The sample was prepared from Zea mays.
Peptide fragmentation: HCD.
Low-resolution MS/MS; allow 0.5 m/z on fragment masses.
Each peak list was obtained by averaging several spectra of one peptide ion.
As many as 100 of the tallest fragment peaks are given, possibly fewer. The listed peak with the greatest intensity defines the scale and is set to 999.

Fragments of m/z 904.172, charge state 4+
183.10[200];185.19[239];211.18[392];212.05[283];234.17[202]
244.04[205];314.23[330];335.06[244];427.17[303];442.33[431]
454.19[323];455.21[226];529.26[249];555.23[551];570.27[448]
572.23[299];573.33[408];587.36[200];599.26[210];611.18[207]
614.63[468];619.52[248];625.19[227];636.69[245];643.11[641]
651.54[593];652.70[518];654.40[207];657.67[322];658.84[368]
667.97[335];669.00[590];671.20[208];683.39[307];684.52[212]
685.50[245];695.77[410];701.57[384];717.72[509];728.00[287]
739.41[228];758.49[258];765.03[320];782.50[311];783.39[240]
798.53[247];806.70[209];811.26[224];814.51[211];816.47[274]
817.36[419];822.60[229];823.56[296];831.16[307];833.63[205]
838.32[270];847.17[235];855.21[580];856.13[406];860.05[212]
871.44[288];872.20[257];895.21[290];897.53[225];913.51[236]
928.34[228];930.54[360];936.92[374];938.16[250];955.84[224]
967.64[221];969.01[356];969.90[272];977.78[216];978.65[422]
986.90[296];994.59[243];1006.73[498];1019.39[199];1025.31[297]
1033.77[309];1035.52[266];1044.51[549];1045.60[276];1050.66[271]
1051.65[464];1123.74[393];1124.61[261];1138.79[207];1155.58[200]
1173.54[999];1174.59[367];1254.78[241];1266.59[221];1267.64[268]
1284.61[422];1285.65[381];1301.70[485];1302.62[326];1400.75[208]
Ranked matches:
- IPSEQKVDQTQNM(+15.99)SGPNTEIVQENNNETHTSK | near certain
Theoretical neutral mass: 3612.6598 Da
Identified fragments: a2 183.10 | b2 211.18 | y2 234.17 | b4 427.17 | b5 555.23 | y5 573.33 | y10++ 587.36 | y11++ 651.54 | b6 683.39 | b13++ 758.49 | b7 782.50 | y7 816.47 | b8 897.53 | y8 930.54 | y18++ 1006.73 | y9 1044.51 | y9 isotope 1045.60 | y20++ 1123.74 | y10-H2O 1155.58 | y10 1173.54 | y10 isotope 1174.59 | b11 1254.78 | y11 1301.70 | y11 isotope 1302.62 | y12 1400.75